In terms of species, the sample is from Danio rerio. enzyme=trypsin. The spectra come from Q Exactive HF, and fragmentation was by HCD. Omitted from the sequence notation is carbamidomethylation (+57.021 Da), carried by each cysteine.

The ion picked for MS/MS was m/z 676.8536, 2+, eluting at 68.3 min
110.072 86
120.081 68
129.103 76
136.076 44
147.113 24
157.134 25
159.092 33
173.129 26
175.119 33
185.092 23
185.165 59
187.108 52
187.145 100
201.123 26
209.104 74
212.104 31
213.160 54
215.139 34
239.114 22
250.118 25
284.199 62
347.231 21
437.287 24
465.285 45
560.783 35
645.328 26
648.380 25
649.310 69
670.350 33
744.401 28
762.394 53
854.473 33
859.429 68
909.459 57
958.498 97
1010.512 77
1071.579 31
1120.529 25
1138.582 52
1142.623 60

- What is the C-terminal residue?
  That is arginine (R).

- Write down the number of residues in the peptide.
  The peptide has 11 residues.

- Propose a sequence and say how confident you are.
  * TIQTFLSCINR (firm)

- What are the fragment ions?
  [(120.081, "imm F"), (175.119, "y1"), (187.145, "a2"), (215.139, "b2"), (560.783, "y9-H2O^2"), (649.310, "y5"), (762.394, "y6"), (909.459, "y7"), (1010.512, "y8")]

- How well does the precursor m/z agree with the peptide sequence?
  With a calculated m/z of 676.8532, the error comes to +0.6 ppm.

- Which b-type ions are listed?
  b2.

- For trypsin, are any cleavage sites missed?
  Zero.